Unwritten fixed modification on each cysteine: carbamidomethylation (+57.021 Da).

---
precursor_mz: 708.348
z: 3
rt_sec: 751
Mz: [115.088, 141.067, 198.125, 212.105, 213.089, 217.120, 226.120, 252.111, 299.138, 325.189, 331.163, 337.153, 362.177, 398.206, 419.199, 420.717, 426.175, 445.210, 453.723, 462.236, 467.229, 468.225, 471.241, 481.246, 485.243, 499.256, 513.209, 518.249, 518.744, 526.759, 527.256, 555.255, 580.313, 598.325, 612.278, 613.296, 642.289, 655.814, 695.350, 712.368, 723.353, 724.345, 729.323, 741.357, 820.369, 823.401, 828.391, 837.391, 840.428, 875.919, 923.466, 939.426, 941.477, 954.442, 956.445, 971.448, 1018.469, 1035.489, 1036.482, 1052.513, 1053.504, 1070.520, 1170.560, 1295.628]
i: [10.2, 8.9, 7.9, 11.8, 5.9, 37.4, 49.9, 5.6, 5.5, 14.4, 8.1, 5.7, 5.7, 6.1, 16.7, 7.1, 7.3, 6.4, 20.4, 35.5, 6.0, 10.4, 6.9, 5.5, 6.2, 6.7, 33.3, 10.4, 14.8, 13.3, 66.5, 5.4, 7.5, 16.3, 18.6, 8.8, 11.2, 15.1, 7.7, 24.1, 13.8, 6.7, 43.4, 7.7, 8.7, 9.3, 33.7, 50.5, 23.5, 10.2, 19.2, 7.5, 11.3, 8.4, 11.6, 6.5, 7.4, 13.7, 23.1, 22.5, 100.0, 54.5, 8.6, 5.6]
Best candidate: VPNSSLNQTEPQVSSSHNPT
Certainty: very strong, 98%
Lower-ranked matches: none in contention
Monoisotopic mass: 2121.9927 Da
Explained intensity: 67%
Bond coverage: 15 of 19
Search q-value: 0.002
Cleavage: one end was not made by the enzyme
Order not shown by the fragments: V1-S4, P19-T20
Identified fragments:
  198.125 int PQ-CO
  212.105 int PN
  217.120 y2
  226.120 int PQ
  252.111 int HN
  299.138 int PNS
  325.189 int PQV
  331.163 y3
  398.206 b4
  426.175 int SSHN
  467.229 b5-H2O
  468.225 y4
  485.243 b5
  499.256 int PNSSL
  518.249 y10-H2O++
  518.744 y10-NH3++
  527.256 y10++
  555.255 y5
  580.313 b6-H2O
  598.325 b6
  613.296 int PNSSLN
  642.289 y6
  712.368 b7
  729.323 y7
  823.401 b8-NH3
  828.391 y8
  840.428 b8
  923.466 b9-H2O
  939.426 y9-NH3
  941.477 b9
  956.445 y9
  1035.489 y10-H2O
  1036.482 y10-NH3
  1052.513 b10-H2O
  1053.504 y10
  1070.520 b10
  1295.628 b12

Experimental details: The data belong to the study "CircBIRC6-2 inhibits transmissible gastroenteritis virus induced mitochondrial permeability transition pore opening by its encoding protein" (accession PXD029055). Sample origin: Sus scrofa domesticus. Conditions of this sample: strain: IPEC-J2; material: cells; genotype: overexpression of Flag-BIRC6-236aa; treatment: TGEV infection; dose: 1 MOI; time: 12 h after infection. Peptides were generated by digestion with trypsin. Fragmentation was carried out by HCD, with Orbitrap Fusion Lumos as the instrument.